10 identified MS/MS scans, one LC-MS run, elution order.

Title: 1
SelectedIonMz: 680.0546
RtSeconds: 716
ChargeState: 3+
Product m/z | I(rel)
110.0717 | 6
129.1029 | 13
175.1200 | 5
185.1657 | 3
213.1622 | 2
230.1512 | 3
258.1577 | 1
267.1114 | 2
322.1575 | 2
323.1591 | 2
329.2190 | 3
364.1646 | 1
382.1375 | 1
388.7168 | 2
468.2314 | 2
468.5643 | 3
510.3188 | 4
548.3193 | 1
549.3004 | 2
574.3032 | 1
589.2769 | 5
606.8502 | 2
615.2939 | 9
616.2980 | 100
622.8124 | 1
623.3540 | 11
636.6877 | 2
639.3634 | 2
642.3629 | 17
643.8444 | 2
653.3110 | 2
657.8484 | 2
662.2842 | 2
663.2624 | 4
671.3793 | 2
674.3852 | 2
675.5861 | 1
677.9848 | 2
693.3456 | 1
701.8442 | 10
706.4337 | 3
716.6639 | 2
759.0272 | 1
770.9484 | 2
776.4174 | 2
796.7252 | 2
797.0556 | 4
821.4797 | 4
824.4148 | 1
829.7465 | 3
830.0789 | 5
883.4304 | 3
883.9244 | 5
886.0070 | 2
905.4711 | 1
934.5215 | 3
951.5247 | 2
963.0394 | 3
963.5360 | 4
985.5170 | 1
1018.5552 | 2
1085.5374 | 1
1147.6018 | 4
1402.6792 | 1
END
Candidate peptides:
- IGPETEKAQVGRVQELKR: 0.90
Interpreted peaks:
- 175.12: y1
- 623.35: y16^3
- 642.36: y17^3
- 674.39: p-NH3^3
- 706.43: y12^2
- 770.95: y13^2
- 821.48: y14^2
- 886.01: y15^2
- 934.52: y16^2
- 963.04: y17^2
- 963.54: y17^2+i
Another precursor seems to contribute: TKVLKDHEPEHPAAEEEHEHVVR, 4+, precursor 679.85. Ions: b2 230.15, b3 329.22, y4 510.32, y5 639.36, y6 776.42, y7 905.47, y12 1402.68

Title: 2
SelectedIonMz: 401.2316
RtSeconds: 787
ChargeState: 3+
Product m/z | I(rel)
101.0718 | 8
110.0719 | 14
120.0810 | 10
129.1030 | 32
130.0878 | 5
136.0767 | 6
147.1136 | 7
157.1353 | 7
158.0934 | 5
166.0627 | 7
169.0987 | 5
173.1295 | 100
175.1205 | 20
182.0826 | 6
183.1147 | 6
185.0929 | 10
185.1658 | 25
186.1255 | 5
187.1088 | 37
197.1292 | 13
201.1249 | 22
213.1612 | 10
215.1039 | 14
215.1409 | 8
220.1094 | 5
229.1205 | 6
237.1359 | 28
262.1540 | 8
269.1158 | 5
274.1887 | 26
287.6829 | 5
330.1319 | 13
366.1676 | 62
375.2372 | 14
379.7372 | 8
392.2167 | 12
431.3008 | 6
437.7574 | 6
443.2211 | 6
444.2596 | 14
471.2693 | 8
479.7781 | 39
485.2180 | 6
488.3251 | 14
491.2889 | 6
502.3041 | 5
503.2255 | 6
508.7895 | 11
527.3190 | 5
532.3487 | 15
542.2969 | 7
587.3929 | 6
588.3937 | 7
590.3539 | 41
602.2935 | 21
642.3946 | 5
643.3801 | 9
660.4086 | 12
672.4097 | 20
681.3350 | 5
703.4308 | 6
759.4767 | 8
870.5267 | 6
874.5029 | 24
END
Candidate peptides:
- IDVDVQTGKVK: 0.90
Interpreted peaks:
- 101.07: Imm-Q
- 129.10: y1-H2O
- 130.09: y1-NH3
- 147.11: y1
- 201.12: a2
- 229.12: b2
- 431.30: y4
- 437.76: y8^2
- 443.22: b4
- 532.35: y5
- 642.39: y6-H2O
- 643.38: y6-NH3
- 660.41: y6
- 759.48: y7
- 874.50: y8

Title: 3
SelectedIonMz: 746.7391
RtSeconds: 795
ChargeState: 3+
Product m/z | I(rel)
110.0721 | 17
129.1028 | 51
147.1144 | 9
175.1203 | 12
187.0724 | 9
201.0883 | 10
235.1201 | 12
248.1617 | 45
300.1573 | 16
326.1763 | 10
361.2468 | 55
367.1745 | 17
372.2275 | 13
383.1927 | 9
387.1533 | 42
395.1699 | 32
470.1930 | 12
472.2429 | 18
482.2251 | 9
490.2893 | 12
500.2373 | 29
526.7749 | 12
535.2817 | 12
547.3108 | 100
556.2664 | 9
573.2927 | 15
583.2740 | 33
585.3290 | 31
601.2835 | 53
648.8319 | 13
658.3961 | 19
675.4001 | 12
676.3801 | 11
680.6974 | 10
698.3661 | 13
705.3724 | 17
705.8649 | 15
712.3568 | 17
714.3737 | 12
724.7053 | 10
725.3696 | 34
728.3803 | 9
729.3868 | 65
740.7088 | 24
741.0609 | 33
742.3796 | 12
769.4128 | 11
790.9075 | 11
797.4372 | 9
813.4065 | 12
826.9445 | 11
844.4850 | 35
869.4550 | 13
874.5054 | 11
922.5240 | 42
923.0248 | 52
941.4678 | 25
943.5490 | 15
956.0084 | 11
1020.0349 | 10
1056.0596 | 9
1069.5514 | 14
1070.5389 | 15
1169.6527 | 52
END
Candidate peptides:
- GAEHPHLAQKPEVWAVQGKR: 0.90
Interpreted peaks:
- 110.07: Imm-H
- 175.12: y1
- 367.17: a4
- 395.17: b4
- 526.77: b10-NH3^2
- 535.28: b10^2
- 585.33: y10^2
- 675.40: internal PHLAQK
- 741.06: p-NH3^3
- 790.91: b14^2
- 813.41: b8
- 844.49: y7
- 922.52: y16^2
- 923.02: y16^2+i
- 941.47: b9
- 943.55: y8
- 1069.55: b10
- 1169.65: y10

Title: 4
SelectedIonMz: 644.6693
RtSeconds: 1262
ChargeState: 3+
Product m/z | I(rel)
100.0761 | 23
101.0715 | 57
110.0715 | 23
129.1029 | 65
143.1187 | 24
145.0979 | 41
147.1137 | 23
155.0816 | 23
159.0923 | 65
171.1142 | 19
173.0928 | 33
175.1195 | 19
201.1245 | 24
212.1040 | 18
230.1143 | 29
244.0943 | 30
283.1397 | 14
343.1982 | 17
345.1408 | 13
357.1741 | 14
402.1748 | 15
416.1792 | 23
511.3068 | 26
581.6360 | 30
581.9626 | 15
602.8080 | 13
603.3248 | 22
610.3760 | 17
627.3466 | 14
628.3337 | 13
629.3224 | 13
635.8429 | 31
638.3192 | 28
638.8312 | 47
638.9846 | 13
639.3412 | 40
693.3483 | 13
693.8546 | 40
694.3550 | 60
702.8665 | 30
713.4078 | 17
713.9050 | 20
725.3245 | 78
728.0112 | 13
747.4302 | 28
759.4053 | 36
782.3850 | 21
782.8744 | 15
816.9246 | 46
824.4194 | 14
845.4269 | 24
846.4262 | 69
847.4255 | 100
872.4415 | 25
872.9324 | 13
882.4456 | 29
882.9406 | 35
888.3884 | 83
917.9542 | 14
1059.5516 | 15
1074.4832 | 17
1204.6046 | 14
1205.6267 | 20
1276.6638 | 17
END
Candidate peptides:
- ATQDIQAGDWVHVHNLK: 0.90
Interpreted peaks:
- 101.07: Imm-Q
- 110.07: Imm-H
- 129.10: y1-H2O
- 145.10: a2
- 147.11: y1
- 155.08: b2-H2O
- 159.09: Imm-W
- 173.09: b2
- 244.09: internal AGD
- 283.14: b3-H2O
- 345.14: internal TQD
- 416.18: b4
- 511.31: y4
- 602.81: y10^2
- 610.38: y5
- 629.32: y11-H2O^2
- 638.98: p-NH3^3
- 693.35: y12-H2O^2
- 693.85: y12-NH3^2
- 694.36: y12-NH3^2+i
- 747.43: y6
- 1204.60: y10

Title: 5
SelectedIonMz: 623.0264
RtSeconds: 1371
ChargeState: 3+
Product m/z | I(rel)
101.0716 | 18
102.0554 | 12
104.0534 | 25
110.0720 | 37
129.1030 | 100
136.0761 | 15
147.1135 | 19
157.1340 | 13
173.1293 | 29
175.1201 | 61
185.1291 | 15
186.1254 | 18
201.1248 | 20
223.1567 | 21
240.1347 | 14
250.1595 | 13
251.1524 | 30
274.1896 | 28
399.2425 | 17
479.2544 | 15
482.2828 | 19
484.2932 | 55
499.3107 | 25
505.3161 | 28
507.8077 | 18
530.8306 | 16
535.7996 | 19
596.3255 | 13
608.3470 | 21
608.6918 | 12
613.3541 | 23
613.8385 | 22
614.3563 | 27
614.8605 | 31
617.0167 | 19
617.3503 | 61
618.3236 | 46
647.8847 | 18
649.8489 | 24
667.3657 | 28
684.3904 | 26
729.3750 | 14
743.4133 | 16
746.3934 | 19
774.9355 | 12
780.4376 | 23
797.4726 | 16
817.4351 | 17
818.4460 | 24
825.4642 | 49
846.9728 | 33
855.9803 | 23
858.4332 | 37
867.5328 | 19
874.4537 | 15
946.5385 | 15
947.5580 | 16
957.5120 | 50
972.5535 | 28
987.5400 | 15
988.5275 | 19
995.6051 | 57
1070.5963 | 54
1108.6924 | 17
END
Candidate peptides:
- SLTDRGVEVLIANPARR: 0.99
Interpreted peaks:
- 102.06: Imm-E
- 157.13: internal IA-CO
- 173.13: a2
- 175.12: y1
- 185.13: internal IA
- 201.12: b2
- 250.16: y4^2
- 399.24: y7^2
- 479.25: b9^2
- 482.28: y4-NH3
- 499.31: y4
- 505.32: y9^2
- 535.80: b10^2
- 596.33: y5-NH3
- 613.35: y5
- 617.02: p-H2O^3
- 617.35: p-NH3^3
- 647.88: y12^2
- 667.37: y6-NH3
- 684.39: y6
- 774.94: y14-NH3^2
- 780.44: y7-NH3
- 797.47: y7
- 825.46: y15-NH3^2
- 846.97: b16^2
- 858.43: b8
- 957.51: b9
- 1070.60: b10

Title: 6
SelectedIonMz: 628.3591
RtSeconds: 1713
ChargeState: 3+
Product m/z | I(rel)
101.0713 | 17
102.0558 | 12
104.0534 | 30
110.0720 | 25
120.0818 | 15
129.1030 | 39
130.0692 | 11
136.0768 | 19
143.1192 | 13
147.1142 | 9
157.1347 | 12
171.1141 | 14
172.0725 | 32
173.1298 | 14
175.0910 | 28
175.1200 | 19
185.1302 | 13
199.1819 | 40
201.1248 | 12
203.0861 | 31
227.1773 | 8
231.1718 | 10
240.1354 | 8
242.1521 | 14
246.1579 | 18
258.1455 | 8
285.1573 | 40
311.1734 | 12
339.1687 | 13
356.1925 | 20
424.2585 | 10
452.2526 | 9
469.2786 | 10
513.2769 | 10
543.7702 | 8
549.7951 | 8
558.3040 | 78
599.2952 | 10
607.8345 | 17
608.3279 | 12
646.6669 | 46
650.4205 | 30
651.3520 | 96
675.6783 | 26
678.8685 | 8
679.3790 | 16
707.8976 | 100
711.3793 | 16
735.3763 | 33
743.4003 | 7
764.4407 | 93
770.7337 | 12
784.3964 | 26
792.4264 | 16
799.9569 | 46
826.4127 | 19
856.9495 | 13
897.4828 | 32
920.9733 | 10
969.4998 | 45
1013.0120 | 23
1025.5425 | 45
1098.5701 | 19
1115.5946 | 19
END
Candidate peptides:
- GNLALISVPGVYAPREAR: 0.99
Interpreted peaks:
- 102.06: Imm-E
- 136.08: Imm-Y
- 157.13: internal LA-CO
- 172.07: b2
- 173.13: internal IS-CO
- 175.12: y1
- 185.13: internal LA
- 199.18: internal LI-CO
- 201.12: internal IS
- 227.18: internal LI
- 246.16: y2
- 285.16: b3
- 339.17: b4-NH3
- 356.19: b4
- 452.25: b5-NH3
- 469.28: b5
- 549.80: y10-NH3^2
- 558.30: y10^2
- 607.83: y11^2
- 651.35: y12^2
- 707.90: y13^2
- 764.44: y14^2
- 799.96: y15^2
- 1098.57: y10-NH3
- 1115.59: y10

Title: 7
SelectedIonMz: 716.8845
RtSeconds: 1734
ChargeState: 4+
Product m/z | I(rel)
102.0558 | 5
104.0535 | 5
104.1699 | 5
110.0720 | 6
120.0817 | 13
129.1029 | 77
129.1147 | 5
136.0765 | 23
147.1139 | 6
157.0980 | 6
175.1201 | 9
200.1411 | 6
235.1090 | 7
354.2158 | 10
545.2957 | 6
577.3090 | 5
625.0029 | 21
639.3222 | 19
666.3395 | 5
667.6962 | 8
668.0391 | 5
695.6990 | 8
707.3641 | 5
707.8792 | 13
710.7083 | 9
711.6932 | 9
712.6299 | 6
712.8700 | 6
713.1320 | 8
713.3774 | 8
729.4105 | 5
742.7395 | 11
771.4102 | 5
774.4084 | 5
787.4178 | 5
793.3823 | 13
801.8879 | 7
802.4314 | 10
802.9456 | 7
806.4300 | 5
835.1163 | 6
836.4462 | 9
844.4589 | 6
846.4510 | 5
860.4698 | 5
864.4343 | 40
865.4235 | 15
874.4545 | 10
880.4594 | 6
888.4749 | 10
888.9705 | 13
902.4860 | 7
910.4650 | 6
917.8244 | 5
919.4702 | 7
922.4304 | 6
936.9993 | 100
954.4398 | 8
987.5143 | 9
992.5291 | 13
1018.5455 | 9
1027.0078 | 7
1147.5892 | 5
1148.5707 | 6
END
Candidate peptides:
- ARGPEGAPGAKPGDFAALVAEREELLSR: 0.90
Interpreted peaks:
- 102.06: Imm-E
- 120.08: Imm-F
- 129.11: Imm-R
- 175.12: y1
- 354.22: internal PGAK
- 545.30: b12^2
- 625.00: y17^3
- 639.32: b7
- 667.70: y18^3
- 712.63: p-NH3^4
- 742.74: y21^3
- 793.38: b9
- 802.43: y14^2
- 864.43: b10
- 888.47: y16^2
- 888.97: y16^2+i
- 937.00: y17^2
- 992.53: b11

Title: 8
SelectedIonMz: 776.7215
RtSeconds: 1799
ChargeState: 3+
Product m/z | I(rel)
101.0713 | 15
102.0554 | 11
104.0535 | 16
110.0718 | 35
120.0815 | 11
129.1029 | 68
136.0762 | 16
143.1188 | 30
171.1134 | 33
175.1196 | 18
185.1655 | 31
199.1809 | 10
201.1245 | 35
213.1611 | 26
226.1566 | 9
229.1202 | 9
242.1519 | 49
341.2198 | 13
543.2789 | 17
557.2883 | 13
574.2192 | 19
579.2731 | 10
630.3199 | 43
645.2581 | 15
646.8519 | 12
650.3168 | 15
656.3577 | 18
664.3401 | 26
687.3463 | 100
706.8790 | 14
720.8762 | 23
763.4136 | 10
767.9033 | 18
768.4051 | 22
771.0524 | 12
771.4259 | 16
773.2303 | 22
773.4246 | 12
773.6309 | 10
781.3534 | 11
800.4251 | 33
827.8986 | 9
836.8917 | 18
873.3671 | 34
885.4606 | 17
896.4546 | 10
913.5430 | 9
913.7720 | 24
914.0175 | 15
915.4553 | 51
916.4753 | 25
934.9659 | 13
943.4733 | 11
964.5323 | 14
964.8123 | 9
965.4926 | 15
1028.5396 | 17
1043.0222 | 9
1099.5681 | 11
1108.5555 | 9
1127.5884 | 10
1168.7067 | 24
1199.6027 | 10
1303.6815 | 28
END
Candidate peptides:
- AVAVSDIPAEEM[Oxidation]ALDIGPASAER: 0.99
Interpreted peaks:
- 102.06: Imm-E
- 104.05: Imm-M
- 143.12: a2
- 171.11: b2
- 175.12: y1
- 242.15: b3
- 341.22: b4
- 543.28: b6
- 574.22: internal PAEEM[Oxidation]
- 630.32: y6
- 645.26: internal PAEEM[Oxidation]A
- 656.36: b7
- 687.35: y7
- 771.05: p-NH3^3
- 800.43: y8
- 827.90: y16-H2O^2
- 836.89: y16^2
- 915.46: y9
- 1028.54: y10
- 1099.57: y11

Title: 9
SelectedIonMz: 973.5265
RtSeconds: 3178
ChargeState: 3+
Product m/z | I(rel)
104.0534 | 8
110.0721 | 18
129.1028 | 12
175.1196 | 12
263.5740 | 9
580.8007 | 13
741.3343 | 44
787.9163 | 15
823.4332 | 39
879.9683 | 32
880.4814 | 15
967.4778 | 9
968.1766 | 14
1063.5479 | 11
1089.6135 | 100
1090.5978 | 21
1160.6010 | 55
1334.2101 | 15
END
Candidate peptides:
- HNQVFDPPRELIQAIPGVEFVELDR: 0.90
Interpreted peaks:
- 110.07: Imm-H
- 175.12: y1
- 580.80: y10^2
- 741.33: b6
- 787.92: b13^2
- 823.43: b14^2
- 879.97: b15^2
- 1063.55: y9
- 1089.61: y19^2
- 1160.60: y10
- 1334.21: y23^2

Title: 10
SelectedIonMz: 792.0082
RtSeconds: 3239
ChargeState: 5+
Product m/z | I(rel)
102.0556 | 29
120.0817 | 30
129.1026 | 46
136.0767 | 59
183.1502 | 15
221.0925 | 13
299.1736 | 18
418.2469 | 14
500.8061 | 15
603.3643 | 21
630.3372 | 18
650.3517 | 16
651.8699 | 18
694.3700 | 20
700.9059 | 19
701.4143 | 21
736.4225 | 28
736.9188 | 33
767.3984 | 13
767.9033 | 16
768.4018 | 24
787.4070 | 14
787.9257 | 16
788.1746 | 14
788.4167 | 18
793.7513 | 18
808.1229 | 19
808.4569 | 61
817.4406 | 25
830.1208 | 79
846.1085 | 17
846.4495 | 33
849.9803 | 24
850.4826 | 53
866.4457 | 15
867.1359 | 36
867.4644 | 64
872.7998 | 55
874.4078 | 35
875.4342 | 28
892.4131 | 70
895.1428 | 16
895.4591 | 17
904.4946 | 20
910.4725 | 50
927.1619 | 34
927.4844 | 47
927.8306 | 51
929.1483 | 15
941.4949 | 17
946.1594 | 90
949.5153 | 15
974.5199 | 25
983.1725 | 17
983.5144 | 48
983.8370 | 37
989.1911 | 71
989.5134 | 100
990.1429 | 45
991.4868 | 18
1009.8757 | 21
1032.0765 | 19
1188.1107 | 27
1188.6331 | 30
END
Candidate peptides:
- EFKVSADDVEGYQLGQEIKADVFQSGDRIDVVGVSR: 0.90
Interpreted peaks:
- 102.06: a1
- 120.08: Imm-F
- 136.08: Imm-Y
- 299.17: internal QLG
- 418.25: y4
- 500.81: y9^2
- 630.34: y12^2
- 694.37: y13^2
- 767.90: y14^2
- 768.40: y14^2+i
- 817.44: y15^2
- 830.12: y23^3
- 866.45: y16-NH3^2
- 872.80: y24^3
- 874.41: b8-H2O
- 892.41: b8
- 910.47: y17^2
- 927.16: y25^3
- 946.16: y26^3
- 974.52: y18^2
- 989.19: y27^3
- 991.49: b9
- 1188.11: y22^2

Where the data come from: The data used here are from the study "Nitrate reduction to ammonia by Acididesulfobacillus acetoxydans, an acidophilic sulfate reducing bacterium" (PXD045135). Sample source (organism): Acididesulfobacillus acetoxydans. Cells sonicated, proteins reduced, alkylated, captured by protein aggregation capture, trypsin digested, C8 cleanup; nanoLC EASY-nLC1000 C18 50 min gradient, Orbitrap Exploris 480 DDA, MaxQuant LFQ. The sample: strain: DSM 29876; material: cells; medium: anoxic basal medium with glycerol and yeast extract; time: mid-exponential phase; treatment: sulfate as electron acceptor (20 mM sulfate). Proteins were subjected to digestion with trypsin. Instrument: Orbitrap Exploris 480, HCD.